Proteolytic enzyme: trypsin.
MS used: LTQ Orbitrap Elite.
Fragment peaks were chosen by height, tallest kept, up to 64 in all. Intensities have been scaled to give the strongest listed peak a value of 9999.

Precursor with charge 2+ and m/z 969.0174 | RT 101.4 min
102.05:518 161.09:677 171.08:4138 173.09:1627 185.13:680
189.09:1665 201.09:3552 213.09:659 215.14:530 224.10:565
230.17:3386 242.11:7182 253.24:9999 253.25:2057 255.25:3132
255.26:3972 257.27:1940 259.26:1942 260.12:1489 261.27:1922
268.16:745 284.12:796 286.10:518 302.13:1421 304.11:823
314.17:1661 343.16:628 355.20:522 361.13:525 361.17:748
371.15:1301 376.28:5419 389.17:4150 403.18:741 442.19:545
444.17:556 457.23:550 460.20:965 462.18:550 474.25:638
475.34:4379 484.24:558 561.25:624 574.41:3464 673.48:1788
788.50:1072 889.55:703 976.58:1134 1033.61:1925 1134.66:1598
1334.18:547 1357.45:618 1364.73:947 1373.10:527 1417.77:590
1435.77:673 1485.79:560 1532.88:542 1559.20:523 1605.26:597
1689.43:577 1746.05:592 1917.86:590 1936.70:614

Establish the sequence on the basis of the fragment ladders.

Given a precursor m/z of 969.0174 and a charge of 2+, the neutral mass equals 1936.020 Da.

From the C-terminus, the y series, with water plus one proton (19.018) as its origin:
y1 376.28: +357.26 = K(+229.16)
y2 475.34: +99.06 = V
y3 574.41: +99.07 = V
y4 673.48: +99.07 = V
y5 788.50: +115.02 = D
y6 889.55: +101.05 = T
y7 976.58: +87.03 = S
y8 1033.61: +57.03 = G
y9 1134.66: +101.05 = T
y 1435.77: +301.11 = a gap (could be D + W, in either order)
MH+ - last y ion: 501.26 = residues left unassigned

Reading from the N-terminal end, the b series starts at a proton (1.007):
b2 189.09: +188.08 = a gap (could be S + T, in either order)
b3 260.12: +71.03 = A
b4 389.17: +129.05 = E

From b 389.17, y 1435.77 and the neutral mass: 113.09 = L/I

These singly charged ions give only part of the sequence: (188.08 Da)AEL(301.11 Da)TGSTDVVVK(+229.16). Any L could be I.

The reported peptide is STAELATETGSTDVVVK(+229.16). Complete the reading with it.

188.08 Da is ST, whose residues add up to 188.080.
301.11 Da is ATE, whose residues add up to 301.127.
The peptide's calculated mass is 1936.020 Da.

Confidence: 99%
Peak identities: 102.05 Imm-E, 161.09 a2, 171.08 b2-H2O, 173.09 int(TA), 185.13 int(LA), 189.09 b2, 201.09 int(AE), 230.17 tag ion, 242.11 b3-H2O, 260.12 b3, 284.12 int(TAE-H2O), 286.10 int(STD-H2O), 302.13 int(TAE), 304.11 int(STD), 314.17 int(AEL), 361.13 int(GSTD), 361.17 a4, 371.15 b4-H2O, 376.28 y1, 389.17 b4, 403.18 int(ATET), 475.34 y2, 484.24 b5-H2O, 574.41 y3, 673.48 y4, 788.50 y5, 889.55 y6, 976.58 y7, 1033.61 y8, 1134.66 y9, 1364.73 y11, 1417.77 y12-H2O, 1435.77 y12